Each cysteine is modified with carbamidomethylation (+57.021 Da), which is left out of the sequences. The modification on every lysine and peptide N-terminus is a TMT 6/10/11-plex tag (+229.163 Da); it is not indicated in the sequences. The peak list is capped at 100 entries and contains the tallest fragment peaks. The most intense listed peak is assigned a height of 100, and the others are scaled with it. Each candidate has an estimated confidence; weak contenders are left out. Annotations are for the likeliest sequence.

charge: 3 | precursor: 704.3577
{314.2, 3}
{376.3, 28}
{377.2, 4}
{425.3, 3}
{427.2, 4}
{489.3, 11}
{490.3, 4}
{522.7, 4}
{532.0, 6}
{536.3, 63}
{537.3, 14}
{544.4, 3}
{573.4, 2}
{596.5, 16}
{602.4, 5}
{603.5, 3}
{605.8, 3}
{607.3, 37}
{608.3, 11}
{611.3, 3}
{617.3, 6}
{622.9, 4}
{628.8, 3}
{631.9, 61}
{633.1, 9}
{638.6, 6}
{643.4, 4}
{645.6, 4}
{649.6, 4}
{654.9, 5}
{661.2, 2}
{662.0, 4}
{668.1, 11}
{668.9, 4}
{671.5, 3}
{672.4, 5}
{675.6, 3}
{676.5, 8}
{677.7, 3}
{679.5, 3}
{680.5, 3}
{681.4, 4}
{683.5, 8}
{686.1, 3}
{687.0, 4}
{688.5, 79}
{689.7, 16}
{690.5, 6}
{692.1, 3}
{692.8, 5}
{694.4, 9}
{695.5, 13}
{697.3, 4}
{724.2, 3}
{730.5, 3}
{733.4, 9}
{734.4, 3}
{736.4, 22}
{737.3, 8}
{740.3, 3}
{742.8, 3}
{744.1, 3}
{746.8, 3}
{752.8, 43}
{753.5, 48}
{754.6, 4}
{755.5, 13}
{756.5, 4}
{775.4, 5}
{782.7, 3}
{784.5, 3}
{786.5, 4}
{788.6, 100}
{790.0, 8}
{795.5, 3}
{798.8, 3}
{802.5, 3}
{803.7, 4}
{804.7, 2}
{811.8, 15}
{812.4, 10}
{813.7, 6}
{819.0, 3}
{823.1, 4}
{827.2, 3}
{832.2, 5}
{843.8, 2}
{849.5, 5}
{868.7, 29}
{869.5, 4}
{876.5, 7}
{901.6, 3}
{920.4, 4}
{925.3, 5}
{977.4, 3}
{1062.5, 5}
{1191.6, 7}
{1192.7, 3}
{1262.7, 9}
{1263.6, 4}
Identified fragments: 376.3 [y1], 536.3 [y2], 607.3 [y3], 736.4 [y4], 849.5 [y5], 920.4 [y6], 784.5 [y11 2+], 544.4 [b3], 775.4 [b5], 876.5 [b6], 1062.5 [b7], 1191.6 [b8], 596.5 [b8 2+], 1262.7 [b9], 631.9 [b9 2+], 688.5 [b10 2+], 752.8 [b11 2+], 788.6 [b12 2+], 868.7 [b13 2+], 695.5 [y10-H2O 2+], 377.2 [y1 isotope], 537.3 [y2 isotope], 608.3 [y3 isotope], 737.3 [y4 isotope], 1192.7 [b8 isotope], 1263.6 [b9 isotope]
Suggested sequence: SNLCATWEALEACK, probability 99%
Modifications: only the fixed ones; Chemical formula: C85[13C]8H149N21[15N]2O28S2; Error: -3.8 ppm; Explained intensity: 59%; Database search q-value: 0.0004; Taxon: Rattus norvegicus; Residues whose order the peaks leave open: S1-L3, C4-A5

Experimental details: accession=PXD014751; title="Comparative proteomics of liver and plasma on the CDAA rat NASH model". Sample from Rattus norvegicus. Sample details: strain: Han Wistar (RjHan:WI); time: 12 weeks on diet; diet: CDAA and CSAA animals mixed in one TMT plex. The peptides result from digestion with trypsin. MS instrument: Orbitrap Fusion Lumos | fragmentation: CID. MS2 resolution: low (0.5 m/z tolerance).